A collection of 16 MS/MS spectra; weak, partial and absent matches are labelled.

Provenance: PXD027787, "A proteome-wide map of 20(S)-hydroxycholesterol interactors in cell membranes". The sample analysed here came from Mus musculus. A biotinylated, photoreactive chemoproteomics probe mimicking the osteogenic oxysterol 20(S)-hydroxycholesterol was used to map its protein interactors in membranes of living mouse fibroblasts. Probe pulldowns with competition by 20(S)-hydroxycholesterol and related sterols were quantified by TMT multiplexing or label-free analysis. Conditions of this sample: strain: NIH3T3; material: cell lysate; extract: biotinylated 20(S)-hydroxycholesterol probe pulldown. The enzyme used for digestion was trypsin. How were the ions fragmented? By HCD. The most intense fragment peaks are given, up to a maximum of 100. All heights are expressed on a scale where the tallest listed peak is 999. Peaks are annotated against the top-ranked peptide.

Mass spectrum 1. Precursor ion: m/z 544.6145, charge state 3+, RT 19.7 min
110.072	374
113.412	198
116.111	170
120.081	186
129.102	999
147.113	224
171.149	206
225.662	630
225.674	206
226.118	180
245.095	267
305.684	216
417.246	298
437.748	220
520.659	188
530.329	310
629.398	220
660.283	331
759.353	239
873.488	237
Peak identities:
147.113 y1 +K
417.246 y4 +VGN
530.329 y5 +L
629.398 y6 +V
873.488 y8 +PM(+15.99)
660.283 b6
759.353 b7 +V
129.102 y1-H2O
Putative peptide: VKDSDDVPM(+15.99)VLVGNK (0.90)

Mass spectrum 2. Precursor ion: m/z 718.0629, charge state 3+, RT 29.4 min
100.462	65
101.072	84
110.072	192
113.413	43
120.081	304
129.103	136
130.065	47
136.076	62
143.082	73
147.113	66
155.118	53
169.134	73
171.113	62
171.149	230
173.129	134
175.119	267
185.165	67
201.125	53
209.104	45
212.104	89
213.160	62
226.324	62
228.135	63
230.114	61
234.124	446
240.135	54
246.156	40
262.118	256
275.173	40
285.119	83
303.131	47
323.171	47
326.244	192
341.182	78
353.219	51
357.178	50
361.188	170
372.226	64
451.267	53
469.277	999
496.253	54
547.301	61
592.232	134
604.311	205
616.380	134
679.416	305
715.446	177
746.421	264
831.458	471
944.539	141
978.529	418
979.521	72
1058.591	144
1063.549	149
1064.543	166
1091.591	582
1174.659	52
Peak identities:
147.113 y1 +K
275.173 y3 +GA
372.226 y4 +P
469.277 y5 +P
679.416 y7 +PL
262.118 b2 +NF
361.188 b3 +V
978.529 b9
129.103 y1-H2O
201.125 y2-NH3
234.124 a2
323.171 PPGA internal
496.253 PVGNQ internal
547.301 PHLAQ internal
101.072 imm. Q
110.072 imm. H
120.081 imm. F
Putative peptide: NFVAPHLAQPVGNQPLPPGAK (0.90)

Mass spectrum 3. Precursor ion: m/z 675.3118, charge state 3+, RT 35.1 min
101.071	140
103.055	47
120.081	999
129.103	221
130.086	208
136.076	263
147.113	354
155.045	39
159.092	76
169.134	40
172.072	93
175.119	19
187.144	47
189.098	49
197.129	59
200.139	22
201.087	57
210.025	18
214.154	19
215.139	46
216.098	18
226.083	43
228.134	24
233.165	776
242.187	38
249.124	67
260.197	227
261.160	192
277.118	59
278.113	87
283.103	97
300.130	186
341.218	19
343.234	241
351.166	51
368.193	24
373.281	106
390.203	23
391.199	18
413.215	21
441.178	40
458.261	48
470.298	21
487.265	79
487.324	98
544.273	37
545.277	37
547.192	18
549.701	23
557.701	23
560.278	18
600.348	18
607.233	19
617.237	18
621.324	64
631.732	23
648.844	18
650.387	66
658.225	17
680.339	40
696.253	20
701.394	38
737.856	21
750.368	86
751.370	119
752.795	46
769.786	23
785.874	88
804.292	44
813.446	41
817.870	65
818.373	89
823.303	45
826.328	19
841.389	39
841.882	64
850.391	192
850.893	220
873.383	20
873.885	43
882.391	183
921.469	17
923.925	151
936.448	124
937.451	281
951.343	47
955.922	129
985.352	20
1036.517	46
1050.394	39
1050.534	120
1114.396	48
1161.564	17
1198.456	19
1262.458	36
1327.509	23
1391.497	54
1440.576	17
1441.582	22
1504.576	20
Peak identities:
147.113 y1 +K
260.197 y2 +L
373.281 y3 +L
187.144 y3++
487.324 y4 +N
650.387 y5 +Y
813.446 y6 +Y
680.339 y10++
737.856 y11++ +D
817.870 y12++ +C(+57.02)
882.391 y13++ +E
955.922 y14++ +F
261.160 b2 +LF
390.203 b3 +E
826.328 b12++
129.103 y1-H2O
130.086 y1-NH3
242.187 y2-H2O
470.298 y4-NH3
785.874 y12-CH4SO++
850.391 y13-CH4SO++
873.383 y13-H2O++
873.885 y13-NH3++
923.925 y14-CH4SO++
233.165 a2
200.139 NL-CO internal
228.134 NL internal
249.124 FE-CO internal
277.118 FE internal
278.113 YN internal
341.218 NLL internal
391.199 YNL internal
441.178 YYN internal
547.192 C(+57.02)DRD internal
101.071 imm. Q
120.081 imm. F
136.076 imm. Y
818.373 y12++ isotope
850.893 y13-CH4SO++ isotope
Putative peptide: LFEC(+57.02)DRDQM(+15.99)YYNLLK (0.99)

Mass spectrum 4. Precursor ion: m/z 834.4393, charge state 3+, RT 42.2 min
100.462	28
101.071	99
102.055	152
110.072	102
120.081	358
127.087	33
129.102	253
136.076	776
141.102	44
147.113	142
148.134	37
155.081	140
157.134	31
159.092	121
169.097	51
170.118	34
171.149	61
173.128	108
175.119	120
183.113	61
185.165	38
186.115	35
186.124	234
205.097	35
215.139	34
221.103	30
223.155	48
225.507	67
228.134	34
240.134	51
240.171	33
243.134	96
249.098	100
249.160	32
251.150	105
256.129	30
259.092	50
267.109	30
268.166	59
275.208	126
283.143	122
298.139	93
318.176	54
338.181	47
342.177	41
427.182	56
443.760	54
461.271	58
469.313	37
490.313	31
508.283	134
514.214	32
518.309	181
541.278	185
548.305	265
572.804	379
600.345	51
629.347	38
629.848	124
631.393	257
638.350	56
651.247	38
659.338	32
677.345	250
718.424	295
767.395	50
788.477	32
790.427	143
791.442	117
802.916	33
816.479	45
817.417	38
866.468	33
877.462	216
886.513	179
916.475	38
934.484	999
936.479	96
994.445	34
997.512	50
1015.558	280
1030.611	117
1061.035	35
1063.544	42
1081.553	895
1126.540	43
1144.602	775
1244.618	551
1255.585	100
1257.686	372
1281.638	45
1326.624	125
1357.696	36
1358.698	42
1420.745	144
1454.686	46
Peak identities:
147.113 y1 +K
275.208 y2 +K
461.271 y4 +GE
548.305 y5 +S
677.345 y6 +E
790.427 y7 +I
877.462 y8 +S
934.484 y9 +G
1081.553 y10 +F
541.278 y10++
1244.618 y11 +Y
1357.696 y12 +L
1061.035 y19++
155.081 b2 +GP
268.166 b3 +L
518.309 b5 +LH
631.393 b6 +I
718.424 b7 +S
886.513 b9 +PA
443.760 b9++
1015.558 b10 +E
508.283 b10++
1144.602 b11 +E
572.804 b11++
1257.686 b12 +L
629.347 b12++
1420.745 b13 +Y
129.102 y1-H2O
659.338 y6-H2O
916.475 y9-H2O
1063.544 y10-H2O
127.087 a2
240.171 a3
490.313 a5
141.102 PA-CO internal
169.097 PA internal
205.097 FG internal
215.139 EL-CO internal
223.155 LH-CO internal
243.134 EL internal
251.150 LH internal
256.129 SPA internal
259.092 EE internal
298.139 PAE internal
338.181 HIS internal
427.182 PAEE internal
102.055 imm. E
110.072 imm. H
120.081 imm. F
136.076 imm. Y
1358.698 y12 isotope
Putative peptide: GPLLHISPAEELYFGSIESGEKK (0.99)

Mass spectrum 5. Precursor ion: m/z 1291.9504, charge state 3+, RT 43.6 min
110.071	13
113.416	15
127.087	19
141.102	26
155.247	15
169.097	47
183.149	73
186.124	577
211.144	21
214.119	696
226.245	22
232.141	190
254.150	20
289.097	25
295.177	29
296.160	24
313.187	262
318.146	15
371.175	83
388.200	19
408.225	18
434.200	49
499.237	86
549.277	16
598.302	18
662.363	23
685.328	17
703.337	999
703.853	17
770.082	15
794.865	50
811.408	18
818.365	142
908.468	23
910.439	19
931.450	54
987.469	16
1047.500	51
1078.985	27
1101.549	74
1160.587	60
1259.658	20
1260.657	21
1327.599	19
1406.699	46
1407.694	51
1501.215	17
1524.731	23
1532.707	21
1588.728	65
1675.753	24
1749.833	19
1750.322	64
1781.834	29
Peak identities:
232.141 y2 +GR
434.200 y4 +SD
703.337 y7 +PAT
818.365 y8 +D
931.450 y9 +L
1101.549 y11 +GL
1588.728 y15
794.865 y15++
1675.753 y16 +S
214.119 b2 +NV
313.187 b3 +V
811.408 b7
908.468 b8 +P
685.328 y7-H2O
1524.731 y15-CH4SO
295.177 b3-H2O
296.160 b3-NH3
186.124 a2
141.102 PA-CO internal
169.097 PA internal
183.149 PI-CO internal
211.144 PI internal
289.097 C(+57.02)Q internal
318.146 PGY internal
371.175 PIC(+57.02) internal
499.237 PIC(+57.02)Q internal
549.277 PSAGVH internal
110.071 imm. H
Putative peptide: NVVPIC(+57.02)QPSAGVHIVM(+15.99)PGYYSPENM(+15.99)GLLDPATSDGR (0.90)

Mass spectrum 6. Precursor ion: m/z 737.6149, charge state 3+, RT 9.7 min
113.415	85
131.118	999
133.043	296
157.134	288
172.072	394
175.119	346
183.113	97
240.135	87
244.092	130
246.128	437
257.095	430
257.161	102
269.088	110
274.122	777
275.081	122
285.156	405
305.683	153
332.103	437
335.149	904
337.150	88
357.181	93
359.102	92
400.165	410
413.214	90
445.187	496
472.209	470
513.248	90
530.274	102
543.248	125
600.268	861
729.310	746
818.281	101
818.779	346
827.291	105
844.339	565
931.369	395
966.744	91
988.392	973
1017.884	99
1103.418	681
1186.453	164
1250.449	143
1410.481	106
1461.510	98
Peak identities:
175.119 y1 +R
335.149 y2 +C(+57.02)
472.209 y3 +H
543.248 y4 +A
600.268 y5 +G
729.310 y6 +E
844.339 y7 +D
931.369 y8 +S
988.392 y9 +G
1103.418 y10 +D
1250.449 y11 +M(+15.99)
1410.481 y12 +C(+57.02)
827.291 y14++ +QD
274.122 b2 +LC(+57.02)
445.187 b4 +NG
1186.453 y11-CH4SO
1461.510 y13-CH4SO
818.281 y14-H2O++
818.779 y14-NH3++
246.128 a2
172.072 NG internal
244.092 QD internal
275.081 C(+57.02)N internal
285.156 NGI internal
332.103 C(+57.02)NG internal
413.214 NGIQ internal
133.043 imm. C(cam)
Putative peptide: LC(+57.02)NGIQDC(+57.02)M(+15.99)DGSDEGAHC(+57.02)R (0.99)

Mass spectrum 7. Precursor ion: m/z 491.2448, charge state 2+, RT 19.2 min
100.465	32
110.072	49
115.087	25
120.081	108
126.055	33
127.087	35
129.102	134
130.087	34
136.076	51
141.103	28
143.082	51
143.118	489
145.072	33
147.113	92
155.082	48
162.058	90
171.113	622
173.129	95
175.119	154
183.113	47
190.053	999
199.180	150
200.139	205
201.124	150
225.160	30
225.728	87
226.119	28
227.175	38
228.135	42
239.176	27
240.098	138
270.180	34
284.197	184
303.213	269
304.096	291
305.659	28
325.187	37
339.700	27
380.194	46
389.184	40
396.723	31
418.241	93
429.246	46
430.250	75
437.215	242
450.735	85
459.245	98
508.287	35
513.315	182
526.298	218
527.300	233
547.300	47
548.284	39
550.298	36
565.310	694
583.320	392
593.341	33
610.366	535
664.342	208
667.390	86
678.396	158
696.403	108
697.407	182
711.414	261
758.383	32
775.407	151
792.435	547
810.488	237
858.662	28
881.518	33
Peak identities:
147.113 y1 +K
303.213 y2 +R
418.241 y3 +D
565.310 y4 +F
678.396 y5 +I
339.700 y5++
792.435 y6 +N
396.723 y6++
190.053 b1 +(+42.01)-M(+15.99)
304.096 b2 +N
129.102 y1-H2O
130.087 y1-NH3
547.300 y4-H2O
548.284 y4-NH3
775.407 y6-NH3
240.098 b2-CH4SO
162.058 a1
389.184 a3
459.245 prec-CH4SO++
120.081 imm. F
Putative peptide: (+42.01)-M(+15.99)NIFDRK (0.99)

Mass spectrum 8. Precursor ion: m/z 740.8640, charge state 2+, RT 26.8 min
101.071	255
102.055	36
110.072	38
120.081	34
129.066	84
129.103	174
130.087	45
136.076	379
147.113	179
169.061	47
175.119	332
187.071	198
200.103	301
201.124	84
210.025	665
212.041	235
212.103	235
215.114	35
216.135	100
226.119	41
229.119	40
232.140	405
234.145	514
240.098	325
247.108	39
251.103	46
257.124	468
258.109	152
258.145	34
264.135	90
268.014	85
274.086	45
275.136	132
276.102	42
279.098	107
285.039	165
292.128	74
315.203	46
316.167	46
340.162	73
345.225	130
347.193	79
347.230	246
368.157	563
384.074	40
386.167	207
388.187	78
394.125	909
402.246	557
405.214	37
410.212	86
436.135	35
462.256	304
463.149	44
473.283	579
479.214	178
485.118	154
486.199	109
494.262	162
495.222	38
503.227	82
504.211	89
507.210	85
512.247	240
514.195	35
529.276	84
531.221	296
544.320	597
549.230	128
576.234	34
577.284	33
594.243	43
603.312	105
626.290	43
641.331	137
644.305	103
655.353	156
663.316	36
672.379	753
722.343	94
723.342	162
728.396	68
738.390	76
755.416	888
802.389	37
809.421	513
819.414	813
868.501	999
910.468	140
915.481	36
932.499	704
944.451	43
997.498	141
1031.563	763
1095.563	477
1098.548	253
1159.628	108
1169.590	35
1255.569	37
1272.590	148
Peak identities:
175.119 y1 +R
232.140 y2 +G
345.225 y3 +L
402.246 y4 +G
473.283 y5 +A
544.320 y6 +A
672.379 y7 +Q
819.414 y8 +M(+15.99)
410.212 y8++
932.499 y9 +L
1095.563 y10 +Y
187.071 b2 +EG
258.109 b3 +A
386.167 b4 +Q
549.230 b5 +Y
215.114 y2-NH3
655.353 y7-NH3
755.416 y8-CH4SO
802.389 y8-NH3
868.501 y9-CH4SO
1031.563 y10-CH4SO
1159.628 y11-CH4SO
169.061 b2-H2O
240.098 b3-H2O
368.157 b4-H2O
531.221 b5-H2O
644.305 b6-H2O
944.451 b9-CH4SO
102.055 a1
200.103 AAG internal
257.124 GAQ internal
405.214 QYL internal
101.071 imm. Q
136.076 imm. Y
Putative peptide: EGAQYLM(+15.99)QAAGLGR (0.99)

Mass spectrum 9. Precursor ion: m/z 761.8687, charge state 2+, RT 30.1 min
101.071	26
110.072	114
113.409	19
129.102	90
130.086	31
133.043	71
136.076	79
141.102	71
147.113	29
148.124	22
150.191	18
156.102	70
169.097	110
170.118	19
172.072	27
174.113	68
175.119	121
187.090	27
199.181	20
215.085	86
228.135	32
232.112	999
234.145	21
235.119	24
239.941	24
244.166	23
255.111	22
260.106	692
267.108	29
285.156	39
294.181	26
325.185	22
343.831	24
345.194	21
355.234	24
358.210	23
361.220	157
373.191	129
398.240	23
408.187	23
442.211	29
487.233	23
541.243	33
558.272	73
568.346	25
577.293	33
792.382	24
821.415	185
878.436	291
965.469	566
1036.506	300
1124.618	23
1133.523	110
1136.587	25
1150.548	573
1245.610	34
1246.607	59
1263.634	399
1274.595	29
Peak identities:
175.119 y1 +R
361.220 y3 +SV
577.293 y5 +TD
821.415 y7 +PF
878.436 y8 +G
965.469 y9 +S
1036.506 y10 +A
1150.548 y11 +N
1263.634 y12 +I
260.106 b2 +C(+57.02)V
373.191 b3 +I
487.233 b4 +N
558.272 b5 +A
1133.523 y11-NH3
1246.607 y12-NH3
541.243 b5-NH3
133.043 a1
232.112 a2
345.194 a3
228.135 IN internal
398.240 VINA internal
Putative peptide: C(+57.02)VINASGPFTDSVR (0.99)

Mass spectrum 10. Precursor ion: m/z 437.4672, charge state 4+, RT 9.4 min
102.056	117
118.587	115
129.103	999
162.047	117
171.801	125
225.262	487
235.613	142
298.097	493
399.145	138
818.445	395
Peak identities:
818.445 y7
298.097 b2 +C(+57.02)H
399.145 b3 +T
129.103 y1-H2O
102.056 imm. E
Putative peptide: C(+57.02)HTVESSKPNSLM(+15.99)LK (0.60)

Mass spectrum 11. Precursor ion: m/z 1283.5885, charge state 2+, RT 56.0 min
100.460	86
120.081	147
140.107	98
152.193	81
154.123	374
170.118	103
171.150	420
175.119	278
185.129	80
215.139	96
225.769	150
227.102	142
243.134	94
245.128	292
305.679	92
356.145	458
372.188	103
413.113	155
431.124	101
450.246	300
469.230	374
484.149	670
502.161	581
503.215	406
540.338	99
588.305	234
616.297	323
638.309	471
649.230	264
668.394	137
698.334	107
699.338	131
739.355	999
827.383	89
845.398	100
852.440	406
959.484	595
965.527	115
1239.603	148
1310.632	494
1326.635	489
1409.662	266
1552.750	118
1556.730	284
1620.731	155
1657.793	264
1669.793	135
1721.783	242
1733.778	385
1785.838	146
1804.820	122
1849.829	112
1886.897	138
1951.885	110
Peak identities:
175.119 y1 +R
450.246 y3 +FQ
638.309 y5 +GM
739.355 y6 +T
852.440 y7 +I
965.527 y8 +L
1239.603 y10 +C(+57.02)N
1326.635 y11 +S
1620.731 y13 +FM(+15.99)
1721.783 y14 +T
1849.829 y15 +Q
245.128 b2 +FP
503.215 b4 +EE
616.297 b5 +L
845.398 b7 +TQ
1409.662 y12-CH4SO
1556.730 y13-CH4SO
1657.793 y14-CH4SO
1785.838 y15-CH4SO
1886.897 y16-CH4SO
699.338 b6-H2O
827.383 b7-H2O
588.305 a5
356.145 PEE internal
469.230 PEEL internal
698.334 PEELTQ internal
120.081 imm. F
Putative peptide: FPEELTQTFM(+15.99)SC(+57.02)NLITGMFQR (0.99)

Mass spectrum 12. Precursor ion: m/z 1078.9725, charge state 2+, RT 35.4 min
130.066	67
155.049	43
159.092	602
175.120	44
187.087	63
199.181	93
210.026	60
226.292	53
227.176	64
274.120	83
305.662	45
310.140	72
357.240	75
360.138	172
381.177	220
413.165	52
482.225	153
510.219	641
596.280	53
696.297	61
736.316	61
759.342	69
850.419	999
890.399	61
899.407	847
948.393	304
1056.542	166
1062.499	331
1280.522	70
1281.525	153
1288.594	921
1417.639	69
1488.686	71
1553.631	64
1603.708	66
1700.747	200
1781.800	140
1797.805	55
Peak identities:
175.120 y1 +R
850.419 y8
1062.499 y10 +PD
596.280 y11++ +E
1288.594 y12 +P
1417.639 y13 +E
1488.686 y14 +A
1603.708 y15 +D
1700.747 y16 +P
1797.805 y17 +P
899.407 y17++
360.138 b2 +(+42.01)-MW
890.399 y17-H2O++
948.393 b8-H2O
310.140 PPD internal
381.177 PPDA internal
413.165 PDAE internal
510.219 PPDAE internal
159.092 imm. W
Putative peptide: (+42.01)-MWPPDAEPEPDPESAHGPR (0.99)

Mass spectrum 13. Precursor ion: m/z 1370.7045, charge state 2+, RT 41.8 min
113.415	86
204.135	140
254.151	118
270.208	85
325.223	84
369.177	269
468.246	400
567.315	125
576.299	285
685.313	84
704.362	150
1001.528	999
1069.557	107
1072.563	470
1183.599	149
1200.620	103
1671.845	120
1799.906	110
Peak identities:
204.135 y2 +GK
576.299 y6
704.362 y7 +Q
1001.528 y10 +PSL
1072.563 y11 +A
1200.620 y12 +Q
1671.845 y17
1799.906 y19 +GA
254.151 b3 +VPG
468.246 b5 +VD
567.315 b6 +V
1069.557 b12
1183.599 y12-NH3
369.177 PGVD internal
Putative peptide: VPGVDVSSSLGAGSVEVQAPSLQSGDIGK (0.90)

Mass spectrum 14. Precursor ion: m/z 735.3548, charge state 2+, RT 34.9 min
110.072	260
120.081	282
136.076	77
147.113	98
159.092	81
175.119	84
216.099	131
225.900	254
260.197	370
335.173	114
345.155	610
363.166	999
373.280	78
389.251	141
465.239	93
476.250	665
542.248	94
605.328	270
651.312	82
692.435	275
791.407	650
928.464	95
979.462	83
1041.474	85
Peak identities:
175.119 y1 +R
389.251 y3 +IT
605.328 y5 +TD
791.407 y6 +W
928.464 y7 +H
542.248 b5
110.072 imm. H
159.092 imm. W
Putative peptide: (-17.03)-QLTDTHWTDITR (0.90)

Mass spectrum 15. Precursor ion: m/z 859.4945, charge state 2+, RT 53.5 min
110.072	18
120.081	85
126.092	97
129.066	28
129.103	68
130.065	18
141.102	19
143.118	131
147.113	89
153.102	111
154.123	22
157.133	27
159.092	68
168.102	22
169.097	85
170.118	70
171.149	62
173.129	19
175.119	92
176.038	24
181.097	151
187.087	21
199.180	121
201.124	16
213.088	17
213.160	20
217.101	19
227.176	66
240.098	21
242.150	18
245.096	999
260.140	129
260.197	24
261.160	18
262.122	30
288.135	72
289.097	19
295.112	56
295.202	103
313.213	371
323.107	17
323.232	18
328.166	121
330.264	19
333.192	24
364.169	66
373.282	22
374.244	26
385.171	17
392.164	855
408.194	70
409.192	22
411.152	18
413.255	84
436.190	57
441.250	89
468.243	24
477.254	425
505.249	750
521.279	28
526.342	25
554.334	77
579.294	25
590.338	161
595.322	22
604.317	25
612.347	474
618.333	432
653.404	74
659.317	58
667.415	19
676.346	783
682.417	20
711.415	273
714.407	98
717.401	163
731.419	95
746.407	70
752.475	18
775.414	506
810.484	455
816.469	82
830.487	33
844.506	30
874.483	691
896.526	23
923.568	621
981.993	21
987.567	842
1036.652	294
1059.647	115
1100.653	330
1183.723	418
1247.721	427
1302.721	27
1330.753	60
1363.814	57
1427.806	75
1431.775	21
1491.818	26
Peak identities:
175.119 y1 +R
579.294 y5
676.346 y6 +P
775.414 y7 +V
874.483 y8 +V
987.567 y9 +I
1100.653 y10 +I
1247.721 y11 +F
1491.818 y13 +PM(+15.99)
746.407 y13++
227.176 b2 +LL
618.333 b5 +PM(+15.99)F
731.419 b6 +I
844.506 b7 +I
505.249 y4-NH3
612.347 y6-CH4SO
659.317 y6-NH3
711.415 y7-CH4SO
810.484 y8-CH4SO
923.568 y9-CH4SO
1036.652 y10-CH4SO
1183.723 y11-CH4SO
1330.753 y12-CH4SO
1427.806 y13-CH4SO
714.407 y13-CH4SO++
554.334 b5-CH4SO
667.415 b6-CH4SO
199.180 a2
590.338 a5
374.244 FII internal
392.164 PM(+15.99)F internal
408.194 M(+15.99)FI internal
521.279 M(+15.99)FII internal
717.401 PM(+15.99)FIIV internal
120.081 imm. F
Putative peptide: LLPM(+15.99)FIIVVPGM(+15.99)ISR (0.99)

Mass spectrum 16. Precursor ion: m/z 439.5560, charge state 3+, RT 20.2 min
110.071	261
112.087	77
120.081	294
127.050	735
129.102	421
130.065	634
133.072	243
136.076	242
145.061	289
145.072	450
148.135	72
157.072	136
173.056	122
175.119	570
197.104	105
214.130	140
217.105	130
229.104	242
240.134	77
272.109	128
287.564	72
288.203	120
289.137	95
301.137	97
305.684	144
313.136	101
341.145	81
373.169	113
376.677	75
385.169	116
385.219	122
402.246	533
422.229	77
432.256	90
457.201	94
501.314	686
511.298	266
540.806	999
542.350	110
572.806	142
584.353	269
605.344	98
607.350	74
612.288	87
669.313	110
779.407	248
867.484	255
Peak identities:
175.119 y1 +R
288.203 y2 +I
402.246 y3 +N
501.314 y4 +V
572.806 y9++
173.056 b2 +GD
669.313 b6
385.219 y3-NH3
584.353 y5-CH4SO
867.484 y7-CH4SO
540.806 y9-CH4SO++
145.061 a2
112.087 imm. R-NH3
Putative peptide: GDGRPWM(+15.99)VNIR (0.99)